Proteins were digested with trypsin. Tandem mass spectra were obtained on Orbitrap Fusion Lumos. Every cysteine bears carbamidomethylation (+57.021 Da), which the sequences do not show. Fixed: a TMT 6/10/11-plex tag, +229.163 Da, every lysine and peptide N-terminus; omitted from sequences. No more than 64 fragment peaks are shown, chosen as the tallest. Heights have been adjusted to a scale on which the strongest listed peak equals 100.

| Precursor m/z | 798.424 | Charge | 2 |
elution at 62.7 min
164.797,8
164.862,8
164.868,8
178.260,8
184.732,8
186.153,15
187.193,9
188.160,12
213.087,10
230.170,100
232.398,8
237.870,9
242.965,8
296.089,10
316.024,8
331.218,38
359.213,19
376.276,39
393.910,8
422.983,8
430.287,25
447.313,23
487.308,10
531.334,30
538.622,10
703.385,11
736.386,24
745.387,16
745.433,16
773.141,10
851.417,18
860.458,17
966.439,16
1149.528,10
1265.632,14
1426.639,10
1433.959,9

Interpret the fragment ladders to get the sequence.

The precursor, m/z 798.424 with charge state 2+, has neutral mass 1594.833 Da.

y series | from C-terminus | start H2O + H+ (19.018):
y1 376.276: +357.258 = K(+229.16)
y2 447.313: +71.037 = A
y4 736.386: +289.073 = a gap that could be C(+57.02) + E
y5 851.417: +115.031 = D
y6 966.439: +115.022 = a gap consistent with D
y? 1265.632: +299.193 = residues not identified by this step
From the final y ion to the whole peptide (MH+): 330.21 = T with the terminal +229.16

In the b series, reading runs from the N-terminus and begins at a proton (1.007):
b1 331.218: +330.211 = T with the terminal +229.16
b2 430.287: +99.069 = V
b3 531.334: +101.047 = T
b5 745.433: +214.099 = a gap that could be D + V
b6 860.458: +115.025 = D
b8 1149.528: +289.070 = a gap that could be C(+57.02) + E
Step from the last b ion to MH+ less water: 428.30 = a gap that could be A + K(+229.16)

Across the two ladders, b 531.334 to the complement of y 966.439: 99.08 = V

Partial sequence: TVTV(115.022 Da)D(289.070 Da)AK.

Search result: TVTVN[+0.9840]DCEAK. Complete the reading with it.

- N[+0.9840]: calculated 115.027, observed 115.022
- C[+57.0215]E: calculated 289.073, observed 289.070
Calculated mass 1594.828 Da; observed 1594.833 Da.

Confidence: 99%
Matched peaks: whole tag (230.170), b(1) (331.218), y(1) (376.276), b(2) (430.287), y(2) (447.313), b(3) (531.334), y(4) (736.386), b(5) (745.433), y(5) (851.417), b(6) (860.458), y(6) (966.439), b(8) (1149.528), y(9) (1265.632)